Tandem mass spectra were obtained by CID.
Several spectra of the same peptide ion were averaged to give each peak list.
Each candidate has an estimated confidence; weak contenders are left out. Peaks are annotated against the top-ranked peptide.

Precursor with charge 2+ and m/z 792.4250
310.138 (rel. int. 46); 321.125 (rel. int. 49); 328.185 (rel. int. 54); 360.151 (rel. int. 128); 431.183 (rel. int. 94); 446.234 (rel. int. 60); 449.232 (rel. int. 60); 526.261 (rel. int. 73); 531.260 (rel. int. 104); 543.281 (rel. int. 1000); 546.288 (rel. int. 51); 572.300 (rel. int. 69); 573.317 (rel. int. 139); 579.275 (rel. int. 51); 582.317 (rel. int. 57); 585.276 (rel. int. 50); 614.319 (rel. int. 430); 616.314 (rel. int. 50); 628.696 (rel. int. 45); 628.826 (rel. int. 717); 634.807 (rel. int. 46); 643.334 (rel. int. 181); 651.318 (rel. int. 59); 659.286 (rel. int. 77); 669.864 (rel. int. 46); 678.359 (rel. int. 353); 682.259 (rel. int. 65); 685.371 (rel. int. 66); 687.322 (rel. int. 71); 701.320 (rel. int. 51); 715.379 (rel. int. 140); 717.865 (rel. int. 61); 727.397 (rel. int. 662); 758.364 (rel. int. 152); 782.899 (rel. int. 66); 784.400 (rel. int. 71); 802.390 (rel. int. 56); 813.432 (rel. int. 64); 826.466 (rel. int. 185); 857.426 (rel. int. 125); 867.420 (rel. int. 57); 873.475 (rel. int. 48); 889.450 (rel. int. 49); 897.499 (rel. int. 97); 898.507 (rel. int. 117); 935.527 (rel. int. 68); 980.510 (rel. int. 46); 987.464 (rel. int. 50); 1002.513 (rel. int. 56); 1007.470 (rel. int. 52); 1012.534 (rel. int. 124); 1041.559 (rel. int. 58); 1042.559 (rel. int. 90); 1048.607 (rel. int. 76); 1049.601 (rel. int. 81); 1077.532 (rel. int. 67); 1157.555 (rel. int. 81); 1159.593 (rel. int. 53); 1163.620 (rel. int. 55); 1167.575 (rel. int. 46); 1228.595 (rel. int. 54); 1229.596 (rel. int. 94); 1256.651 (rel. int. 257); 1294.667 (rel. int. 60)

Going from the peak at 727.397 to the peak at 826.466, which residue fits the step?
Here the gap is 99.069, a match for valine (V) with its residue mass of 99.068.

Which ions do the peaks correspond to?
ion	m/z
y4	446.234
y5 +P	543.281
y6 +A	614.319
y7 +L	727.397
y8 +V	826.466
y9 +A	897.499
y10 +D	1012.534
y11 +F	1159.593
y12 +P	1256.651
y12(2+)	628.826
y13(2+) +V	678.359
b3 +VEV	328.185
b5 +PF	572.300
b6 +D	687.322
b7 +A	758.364
b8 +V	857.426
b10 +LA	1041.559
y5-NH3	526.261
int PFD	360.151
int PFDA	431.183
int PFDAVL	643.334

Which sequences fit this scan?
VEVPFDAVLAPPSSR
Estimated confidence: 0.99

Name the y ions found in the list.
y4, y5, y6, y7, y8, y9, y10, y11, y12 and y13.

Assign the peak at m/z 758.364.
That's b7 at m/z 758.364, in other words the first 7 residues (VEVPFDA), charge 1+.

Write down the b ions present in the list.
b3, b5, b6, b7, b8 and b10.

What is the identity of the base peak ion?
It is y5 at m/z 543.281: the last 5 residues (PPSSR), charge 1+.